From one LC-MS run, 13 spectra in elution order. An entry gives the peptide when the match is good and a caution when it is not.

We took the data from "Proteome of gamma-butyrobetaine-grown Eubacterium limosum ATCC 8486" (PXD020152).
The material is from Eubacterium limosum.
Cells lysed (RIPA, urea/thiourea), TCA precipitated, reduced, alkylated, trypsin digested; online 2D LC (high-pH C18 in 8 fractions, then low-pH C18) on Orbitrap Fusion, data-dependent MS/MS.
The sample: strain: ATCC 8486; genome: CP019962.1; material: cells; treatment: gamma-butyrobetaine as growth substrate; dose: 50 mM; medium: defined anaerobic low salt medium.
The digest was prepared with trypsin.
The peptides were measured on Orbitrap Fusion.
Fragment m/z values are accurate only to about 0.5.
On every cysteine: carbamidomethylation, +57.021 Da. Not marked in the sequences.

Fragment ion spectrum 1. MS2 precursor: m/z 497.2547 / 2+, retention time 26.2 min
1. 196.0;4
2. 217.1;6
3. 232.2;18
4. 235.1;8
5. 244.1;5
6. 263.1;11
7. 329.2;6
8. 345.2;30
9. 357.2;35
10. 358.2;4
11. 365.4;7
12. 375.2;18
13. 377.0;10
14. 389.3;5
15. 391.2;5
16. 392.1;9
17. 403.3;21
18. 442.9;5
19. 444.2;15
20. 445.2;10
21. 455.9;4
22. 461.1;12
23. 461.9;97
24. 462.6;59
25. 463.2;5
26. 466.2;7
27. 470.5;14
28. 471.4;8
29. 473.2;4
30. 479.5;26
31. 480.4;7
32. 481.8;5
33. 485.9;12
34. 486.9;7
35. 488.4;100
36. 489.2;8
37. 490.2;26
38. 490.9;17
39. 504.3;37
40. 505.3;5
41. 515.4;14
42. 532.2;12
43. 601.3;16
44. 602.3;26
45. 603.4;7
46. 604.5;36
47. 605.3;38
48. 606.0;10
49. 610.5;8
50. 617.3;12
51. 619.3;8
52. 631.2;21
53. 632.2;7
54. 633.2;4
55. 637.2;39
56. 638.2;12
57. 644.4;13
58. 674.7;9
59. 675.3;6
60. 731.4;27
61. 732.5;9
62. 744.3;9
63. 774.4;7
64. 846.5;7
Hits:
1. EGYEAVLGR - fairly high
Interpreted peaks:
* 232.2 = y2
* 345.2 = y3
* 444.2 = y4
* 461.1 = b4-H2O
* 488.4 = prec-H2O 2+
* 515.4 = y5
* 532.2 = b5-H2O
* 631.2 = b6-H2O
* 632.2 = b6-H2O iso1
* 644.4 = y6
* 744.3 = b7-H2O
* 846.5 = y8-H2O

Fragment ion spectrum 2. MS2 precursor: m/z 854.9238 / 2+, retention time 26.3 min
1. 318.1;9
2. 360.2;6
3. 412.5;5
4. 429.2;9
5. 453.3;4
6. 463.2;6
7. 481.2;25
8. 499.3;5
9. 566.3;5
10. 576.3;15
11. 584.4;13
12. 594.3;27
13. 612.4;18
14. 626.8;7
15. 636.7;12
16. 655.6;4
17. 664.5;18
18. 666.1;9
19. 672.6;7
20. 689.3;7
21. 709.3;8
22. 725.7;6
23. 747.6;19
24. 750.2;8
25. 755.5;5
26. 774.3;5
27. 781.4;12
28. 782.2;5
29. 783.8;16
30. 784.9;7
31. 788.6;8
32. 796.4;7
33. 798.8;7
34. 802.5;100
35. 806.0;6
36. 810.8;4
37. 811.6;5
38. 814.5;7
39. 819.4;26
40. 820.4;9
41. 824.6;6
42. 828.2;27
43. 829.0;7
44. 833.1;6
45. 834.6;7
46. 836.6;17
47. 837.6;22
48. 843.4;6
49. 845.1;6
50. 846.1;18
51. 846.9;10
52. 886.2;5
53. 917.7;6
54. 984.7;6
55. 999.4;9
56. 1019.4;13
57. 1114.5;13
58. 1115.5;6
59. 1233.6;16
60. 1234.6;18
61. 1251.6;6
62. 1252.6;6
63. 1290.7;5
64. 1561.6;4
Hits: unidentified

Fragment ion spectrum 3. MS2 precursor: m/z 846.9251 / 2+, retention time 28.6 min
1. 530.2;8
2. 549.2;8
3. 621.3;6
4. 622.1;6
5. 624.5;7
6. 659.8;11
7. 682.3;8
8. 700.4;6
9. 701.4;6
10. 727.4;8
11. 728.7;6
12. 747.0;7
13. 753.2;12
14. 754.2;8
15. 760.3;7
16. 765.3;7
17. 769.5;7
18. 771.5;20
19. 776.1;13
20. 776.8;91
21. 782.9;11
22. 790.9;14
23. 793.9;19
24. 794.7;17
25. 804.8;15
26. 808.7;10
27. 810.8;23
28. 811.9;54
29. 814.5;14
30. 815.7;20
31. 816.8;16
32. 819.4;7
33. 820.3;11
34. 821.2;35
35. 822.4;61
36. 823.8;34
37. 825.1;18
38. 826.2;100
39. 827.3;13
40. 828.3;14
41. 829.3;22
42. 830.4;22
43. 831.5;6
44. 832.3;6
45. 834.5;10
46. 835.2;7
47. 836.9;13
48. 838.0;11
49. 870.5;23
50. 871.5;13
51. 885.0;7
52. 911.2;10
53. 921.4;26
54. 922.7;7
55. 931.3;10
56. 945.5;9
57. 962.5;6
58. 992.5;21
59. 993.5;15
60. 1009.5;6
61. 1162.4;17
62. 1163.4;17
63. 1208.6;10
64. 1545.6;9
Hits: no peptide assigned

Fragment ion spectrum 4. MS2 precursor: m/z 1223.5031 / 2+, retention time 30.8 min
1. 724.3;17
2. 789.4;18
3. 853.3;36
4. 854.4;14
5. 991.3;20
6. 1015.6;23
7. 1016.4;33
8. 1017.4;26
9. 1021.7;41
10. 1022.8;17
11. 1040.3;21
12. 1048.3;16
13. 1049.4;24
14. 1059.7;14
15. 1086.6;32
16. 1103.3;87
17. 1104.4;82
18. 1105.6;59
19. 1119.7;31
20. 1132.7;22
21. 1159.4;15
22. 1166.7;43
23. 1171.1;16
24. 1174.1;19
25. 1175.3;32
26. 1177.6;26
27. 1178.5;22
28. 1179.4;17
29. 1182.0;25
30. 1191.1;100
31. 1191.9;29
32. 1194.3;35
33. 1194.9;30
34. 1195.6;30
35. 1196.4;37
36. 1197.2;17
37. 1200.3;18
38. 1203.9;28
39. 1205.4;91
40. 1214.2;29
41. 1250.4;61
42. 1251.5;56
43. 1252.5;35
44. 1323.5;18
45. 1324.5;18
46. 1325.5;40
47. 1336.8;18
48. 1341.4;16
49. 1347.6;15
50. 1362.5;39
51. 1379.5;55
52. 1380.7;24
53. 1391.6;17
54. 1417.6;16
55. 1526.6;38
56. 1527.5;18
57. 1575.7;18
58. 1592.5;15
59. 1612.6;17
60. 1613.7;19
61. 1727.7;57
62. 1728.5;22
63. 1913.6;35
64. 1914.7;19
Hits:
1. [-17.0265]-QCAEACGTDFSEEM[+15.9949]IKSAEQR - low
Interpreted peaks:
* 1323.5 = y11
* 1324.5 = y11 iso1

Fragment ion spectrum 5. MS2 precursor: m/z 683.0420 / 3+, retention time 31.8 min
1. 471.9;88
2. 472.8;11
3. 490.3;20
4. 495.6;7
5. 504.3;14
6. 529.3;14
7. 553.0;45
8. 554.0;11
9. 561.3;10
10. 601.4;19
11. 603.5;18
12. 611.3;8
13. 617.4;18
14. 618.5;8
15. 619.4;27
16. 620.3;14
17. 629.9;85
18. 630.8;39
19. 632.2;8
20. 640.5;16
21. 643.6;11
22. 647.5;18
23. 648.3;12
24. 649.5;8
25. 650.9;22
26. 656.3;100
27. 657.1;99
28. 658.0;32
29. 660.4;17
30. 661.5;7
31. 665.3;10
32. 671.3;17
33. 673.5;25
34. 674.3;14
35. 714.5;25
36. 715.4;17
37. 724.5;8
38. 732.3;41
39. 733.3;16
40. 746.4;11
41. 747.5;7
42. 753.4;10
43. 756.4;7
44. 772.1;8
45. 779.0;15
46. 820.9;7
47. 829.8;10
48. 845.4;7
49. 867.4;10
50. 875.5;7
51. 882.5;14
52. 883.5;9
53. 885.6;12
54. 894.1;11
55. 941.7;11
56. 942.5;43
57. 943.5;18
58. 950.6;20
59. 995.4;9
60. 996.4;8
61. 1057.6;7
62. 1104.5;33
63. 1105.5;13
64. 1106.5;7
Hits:
1. KIYVLEENDPILETEIK at M+1 - fairly high
Interpreted peaks:
* 471.9 = y8 2+
* 490.3 = y4
* 504.3 = b4
* 529.3 = y9 2+
* 553.0 = b9 2+
* 601.4 = b10 2+
* 617.4 = b5
* 618.5 = b5 iso1
* 619.4 = y5
* 620.3 = y5 iso1
* 650.9 = y11 2+
* 714.5 = b12 2+ or y6-H2O
* 732.3 = y6
* 733.3 = y6 iso1
* 746.4 = b6
* 772.1 = y13 2+
* 779.0 = b13 2+
* 845.4 = y7
* 875.5 = b7
* 894.1 = b15 2+ or y15-H2O 2+
* 941.7 = b16-H2O 2+
* 942.5 = y8
* 943.5 = y8 iso1
* 950.6 = b16 2+ or y16-H2O 2+
* 1057.6 = y9
* 1104.5 = b9
* 1105.5 = b9 iso1

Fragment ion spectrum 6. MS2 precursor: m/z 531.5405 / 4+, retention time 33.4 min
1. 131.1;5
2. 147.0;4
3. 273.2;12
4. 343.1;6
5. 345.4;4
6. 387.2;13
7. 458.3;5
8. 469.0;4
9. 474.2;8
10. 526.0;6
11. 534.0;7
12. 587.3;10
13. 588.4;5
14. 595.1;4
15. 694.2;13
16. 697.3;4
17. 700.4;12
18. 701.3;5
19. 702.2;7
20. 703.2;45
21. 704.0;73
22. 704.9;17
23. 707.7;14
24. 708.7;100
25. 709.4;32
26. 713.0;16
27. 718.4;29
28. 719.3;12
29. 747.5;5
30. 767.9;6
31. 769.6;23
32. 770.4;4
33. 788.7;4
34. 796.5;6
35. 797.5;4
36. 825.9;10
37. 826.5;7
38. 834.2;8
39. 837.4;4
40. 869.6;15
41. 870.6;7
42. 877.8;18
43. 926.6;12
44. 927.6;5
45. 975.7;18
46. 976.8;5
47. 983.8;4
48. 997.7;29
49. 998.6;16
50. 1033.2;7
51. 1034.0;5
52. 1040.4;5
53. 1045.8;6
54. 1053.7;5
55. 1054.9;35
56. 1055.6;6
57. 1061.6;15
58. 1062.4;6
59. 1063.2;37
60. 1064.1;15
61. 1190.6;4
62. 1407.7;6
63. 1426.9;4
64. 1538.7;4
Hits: no peptide assigned

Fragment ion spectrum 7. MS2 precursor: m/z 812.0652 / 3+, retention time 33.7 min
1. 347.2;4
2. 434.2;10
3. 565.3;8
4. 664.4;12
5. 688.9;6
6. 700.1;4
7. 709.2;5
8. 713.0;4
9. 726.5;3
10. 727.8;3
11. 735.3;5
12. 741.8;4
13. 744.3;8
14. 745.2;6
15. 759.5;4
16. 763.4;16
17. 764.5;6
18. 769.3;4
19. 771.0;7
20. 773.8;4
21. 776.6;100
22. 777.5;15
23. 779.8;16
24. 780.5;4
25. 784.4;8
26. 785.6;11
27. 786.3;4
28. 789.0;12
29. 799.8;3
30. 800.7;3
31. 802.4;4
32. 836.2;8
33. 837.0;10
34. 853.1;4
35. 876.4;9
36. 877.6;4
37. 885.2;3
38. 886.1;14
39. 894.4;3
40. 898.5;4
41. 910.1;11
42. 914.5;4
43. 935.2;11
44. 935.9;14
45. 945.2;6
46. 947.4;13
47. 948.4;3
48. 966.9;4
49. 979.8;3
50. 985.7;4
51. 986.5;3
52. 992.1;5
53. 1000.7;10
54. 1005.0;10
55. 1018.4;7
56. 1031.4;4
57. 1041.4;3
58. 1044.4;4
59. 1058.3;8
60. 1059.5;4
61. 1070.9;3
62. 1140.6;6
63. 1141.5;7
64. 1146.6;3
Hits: none found

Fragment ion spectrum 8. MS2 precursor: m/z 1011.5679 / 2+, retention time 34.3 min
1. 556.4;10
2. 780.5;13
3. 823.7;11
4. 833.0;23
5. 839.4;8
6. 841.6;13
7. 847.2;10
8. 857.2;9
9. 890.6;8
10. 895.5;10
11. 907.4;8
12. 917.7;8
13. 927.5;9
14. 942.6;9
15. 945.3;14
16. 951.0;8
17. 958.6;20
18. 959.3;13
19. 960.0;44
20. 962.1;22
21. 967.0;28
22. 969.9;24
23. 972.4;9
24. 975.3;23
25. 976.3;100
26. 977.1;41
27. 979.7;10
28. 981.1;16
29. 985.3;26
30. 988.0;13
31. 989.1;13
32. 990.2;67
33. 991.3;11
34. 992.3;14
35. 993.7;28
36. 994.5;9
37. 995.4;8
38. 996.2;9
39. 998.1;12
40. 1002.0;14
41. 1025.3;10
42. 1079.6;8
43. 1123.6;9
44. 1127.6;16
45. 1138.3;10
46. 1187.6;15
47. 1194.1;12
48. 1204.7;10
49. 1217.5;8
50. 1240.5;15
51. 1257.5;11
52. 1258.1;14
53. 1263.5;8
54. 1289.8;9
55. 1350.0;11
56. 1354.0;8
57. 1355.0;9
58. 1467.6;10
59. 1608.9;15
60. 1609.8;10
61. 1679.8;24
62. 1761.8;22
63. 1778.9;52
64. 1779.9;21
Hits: not identified

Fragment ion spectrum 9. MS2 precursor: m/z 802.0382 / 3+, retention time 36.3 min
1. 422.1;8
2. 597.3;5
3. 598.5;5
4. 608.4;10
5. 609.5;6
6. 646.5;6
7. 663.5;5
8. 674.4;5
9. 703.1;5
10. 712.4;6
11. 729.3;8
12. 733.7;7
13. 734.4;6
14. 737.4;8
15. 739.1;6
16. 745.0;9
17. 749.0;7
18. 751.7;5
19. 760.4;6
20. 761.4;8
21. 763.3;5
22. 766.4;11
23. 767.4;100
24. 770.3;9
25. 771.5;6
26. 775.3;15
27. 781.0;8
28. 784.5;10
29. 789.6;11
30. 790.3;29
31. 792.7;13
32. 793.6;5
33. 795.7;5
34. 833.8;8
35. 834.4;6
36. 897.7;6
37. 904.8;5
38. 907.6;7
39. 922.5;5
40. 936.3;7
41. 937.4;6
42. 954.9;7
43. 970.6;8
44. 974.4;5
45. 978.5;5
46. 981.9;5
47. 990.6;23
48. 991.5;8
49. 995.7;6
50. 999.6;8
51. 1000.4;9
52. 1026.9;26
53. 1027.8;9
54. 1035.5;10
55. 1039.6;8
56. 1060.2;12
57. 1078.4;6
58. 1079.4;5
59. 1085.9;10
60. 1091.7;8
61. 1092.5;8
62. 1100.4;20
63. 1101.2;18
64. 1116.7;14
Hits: unidentified

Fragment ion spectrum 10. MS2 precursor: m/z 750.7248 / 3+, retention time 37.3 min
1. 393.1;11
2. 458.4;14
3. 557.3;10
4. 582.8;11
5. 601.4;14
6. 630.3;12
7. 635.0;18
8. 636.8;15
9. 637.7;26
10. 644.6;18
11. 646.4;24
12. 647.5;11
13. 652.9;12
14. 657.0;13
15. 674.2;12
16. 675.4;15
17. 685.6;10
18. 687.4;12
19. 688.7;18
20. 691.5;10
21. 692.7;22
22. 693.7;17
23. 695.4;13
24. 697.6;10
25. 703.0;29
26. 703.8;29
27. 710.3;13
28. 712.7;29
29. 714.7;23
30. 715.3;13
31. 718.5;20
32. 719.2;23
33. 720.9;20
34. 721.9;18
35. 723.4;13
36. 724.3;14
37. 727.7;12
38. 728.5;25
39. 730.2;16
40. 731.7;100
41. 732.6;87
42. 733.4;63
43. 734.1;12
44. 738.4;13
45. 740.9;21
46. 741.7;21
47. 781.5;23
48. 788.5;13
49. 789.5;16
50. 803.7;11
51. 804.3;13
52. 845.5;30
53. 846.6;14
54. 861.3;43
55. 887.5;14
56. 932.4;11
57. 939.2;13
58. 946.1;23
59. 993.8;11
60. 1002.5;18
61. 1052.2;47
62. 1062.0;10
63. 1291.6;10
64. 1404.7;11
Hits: no confident match

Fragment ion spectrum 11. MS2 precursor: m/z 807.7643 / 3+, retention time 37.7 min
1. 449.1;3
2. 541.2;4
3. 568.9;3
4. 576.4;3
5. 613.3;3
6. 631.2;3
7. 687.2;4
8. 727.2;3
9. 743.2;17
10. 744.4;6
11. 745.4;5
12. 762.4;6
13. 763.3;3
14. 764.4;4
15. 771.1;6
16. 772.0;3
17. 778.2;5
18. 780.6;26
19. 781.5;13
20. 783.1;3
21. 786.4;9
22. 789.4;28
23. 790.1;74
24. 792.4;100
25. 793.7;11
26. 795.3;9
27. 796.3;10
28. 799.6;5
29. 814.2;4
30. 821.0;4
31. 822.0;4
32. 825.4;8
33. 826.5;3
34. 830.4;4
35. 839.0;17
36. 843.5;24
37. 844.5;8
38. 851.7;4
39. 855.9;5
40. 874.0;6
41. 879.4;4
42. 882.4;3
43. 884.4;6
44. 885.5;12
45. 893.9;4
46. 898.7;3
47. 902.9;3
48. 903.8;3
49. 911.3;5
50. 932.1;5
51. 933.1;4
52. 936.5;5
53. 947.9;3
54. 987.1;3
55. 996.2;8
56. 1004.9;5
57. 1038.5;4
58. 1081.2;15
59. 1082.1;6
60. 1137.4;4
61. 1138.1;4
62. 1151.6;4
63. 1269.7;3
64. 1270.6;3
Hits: unidentified

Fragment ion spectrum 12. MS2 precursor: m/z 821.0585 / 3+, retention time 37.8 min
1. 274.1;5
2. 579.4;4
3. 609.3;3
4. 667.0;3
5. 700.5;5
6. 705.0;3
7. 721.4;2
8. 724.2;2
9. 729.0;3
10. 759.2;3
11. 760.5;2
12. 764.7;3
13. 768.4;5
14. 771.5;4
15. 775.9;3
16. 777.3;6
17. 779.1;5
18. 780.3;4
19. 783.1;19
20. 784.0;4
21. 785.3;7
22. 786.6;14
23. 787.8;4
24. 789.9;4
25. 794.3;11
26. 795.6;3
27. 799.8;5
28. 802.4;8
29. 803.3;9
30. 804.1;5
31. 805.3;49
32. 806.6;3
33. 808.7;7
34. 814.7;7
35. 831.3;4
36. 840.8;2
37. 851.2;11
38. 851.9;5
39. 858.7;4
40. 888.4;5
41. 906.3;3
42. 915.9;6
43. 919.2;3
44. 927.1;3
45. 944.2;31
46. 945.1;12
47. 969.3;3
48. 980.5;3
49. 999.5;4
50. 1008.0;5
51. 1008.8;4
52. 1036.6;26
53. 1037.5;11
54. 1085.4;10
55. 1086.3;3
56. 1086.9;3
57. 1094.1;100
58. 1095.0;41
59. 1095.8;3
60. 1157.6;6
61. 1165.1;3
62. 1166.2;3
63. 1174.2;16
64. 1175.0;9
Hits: unknown

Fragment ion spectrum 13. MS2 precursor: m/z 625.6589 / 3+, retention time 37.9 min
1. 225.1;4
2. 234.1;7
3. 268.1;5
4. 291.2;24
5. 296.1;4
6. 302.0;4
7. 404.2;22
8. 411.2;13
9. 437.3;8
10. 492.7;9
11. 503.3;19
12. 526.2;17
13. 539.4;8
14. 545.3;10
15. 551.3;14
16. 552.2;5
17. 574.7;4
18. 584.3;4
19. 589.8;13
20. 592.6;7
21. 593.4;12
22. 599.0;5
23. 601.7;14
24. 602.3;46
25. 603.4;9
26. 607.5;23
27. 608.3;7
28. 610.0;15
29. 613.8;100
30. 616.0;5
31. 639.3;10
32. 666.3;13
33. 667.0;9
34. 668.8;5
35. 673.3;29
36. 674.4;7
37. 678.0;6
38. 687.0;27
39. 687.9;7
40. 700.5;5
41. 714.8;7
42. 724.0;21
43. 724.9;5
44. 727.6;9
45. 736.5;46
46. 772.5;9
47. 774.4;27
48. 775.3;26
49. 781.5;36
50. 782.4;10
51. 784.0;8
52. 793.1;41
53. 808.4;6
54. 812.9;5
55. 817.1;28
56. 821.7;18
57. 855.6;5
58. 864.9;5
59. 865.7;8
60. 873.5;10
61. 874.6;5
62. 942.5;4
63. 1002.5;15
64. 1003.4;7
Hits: no confident match